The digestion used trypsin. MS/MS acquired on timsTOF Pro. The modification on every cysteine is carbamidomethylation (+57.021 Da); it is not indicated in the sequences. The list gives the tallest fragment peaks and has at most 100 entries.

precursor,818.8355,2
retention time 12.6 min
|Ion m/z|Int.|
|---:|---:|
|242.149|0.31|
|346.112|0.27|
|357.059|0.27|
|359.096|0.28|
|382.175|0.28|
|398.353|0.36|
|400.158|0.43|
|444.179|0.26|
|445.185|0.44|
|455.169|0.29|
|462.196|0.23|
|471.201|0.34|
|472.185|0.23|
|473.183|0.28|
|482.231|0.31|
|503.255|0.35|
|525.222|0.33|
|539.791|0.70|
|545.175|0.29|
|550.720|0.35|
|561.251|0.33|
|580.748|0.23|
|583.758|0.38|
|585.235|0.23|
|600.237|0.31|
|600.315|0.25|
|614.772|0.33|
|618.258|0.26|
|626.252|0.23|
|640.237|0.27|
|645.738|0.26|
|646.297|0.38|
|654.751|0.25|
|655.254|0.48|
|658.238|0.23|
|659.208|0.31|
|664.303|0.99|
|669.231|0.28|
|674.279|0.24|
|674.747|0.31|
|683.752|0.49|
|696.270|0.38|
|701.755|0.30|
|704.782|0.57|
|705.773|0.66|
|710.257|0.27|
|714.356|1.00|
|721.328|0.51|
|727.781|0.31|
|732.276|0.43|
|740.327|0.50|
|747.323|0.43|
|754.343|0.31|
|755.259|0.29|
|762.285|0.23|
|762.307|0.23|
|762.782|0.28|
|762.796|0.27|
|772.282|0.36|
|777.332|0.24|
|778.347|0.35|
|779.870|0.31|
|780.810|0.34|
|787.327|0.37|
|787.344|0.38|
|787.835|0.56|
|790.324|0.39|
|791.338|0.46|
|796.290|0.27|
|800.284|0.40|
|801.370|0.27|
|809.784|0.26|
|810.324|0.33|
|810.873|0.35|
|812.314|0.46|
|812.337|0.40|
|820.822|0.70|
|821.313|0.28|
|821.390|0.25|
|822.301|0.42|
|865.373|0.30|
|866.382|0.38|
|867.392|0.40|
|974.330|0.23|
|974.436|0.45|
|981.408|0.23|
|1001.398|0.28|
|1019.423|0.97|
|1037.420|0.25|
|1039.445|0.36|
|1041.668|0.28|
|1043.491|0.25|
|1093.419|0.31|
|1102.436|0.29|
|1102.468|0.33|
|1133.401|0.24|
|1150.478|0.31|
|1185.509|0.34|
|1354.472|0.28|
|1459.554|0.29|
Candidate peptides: {"IDTCQGD(-18.01)SGGPLM(+15.99)CK": "toss-up, 60%", "IDT(-18.01)CQGDSGGPLM(+15.99)CK": "long shot, 20%"}
The peaks do not settle the modification site.
Observed mass: 1635.656 Da
Peak labels for the first candidate:
m/z 664.303: y5
m/z 721.328: y6
m/z 778.347: y7
m/z 865.373: y8
m/z 1019.423: y10
m/z 704.782: y13++
m/z 762.307: y14++
m/z 618.258: b5
m/z 772.282: b7
m/z 600.315: y5-CH4SO
m/z 714.356: y7-CH4SO
m/z 473.183: y9-NH3++
m/z 1001.398: y10-H2O
m/z 645.738: y12-NH3++
m/z 696.270: y13-NH3++
m/z 472.185: b4-H2O
m/z 600.237: b5-H2O
m/z 658.238: b6-NH3
m/z 755.259: b7-NH3
m/z 810.324: p-NH3++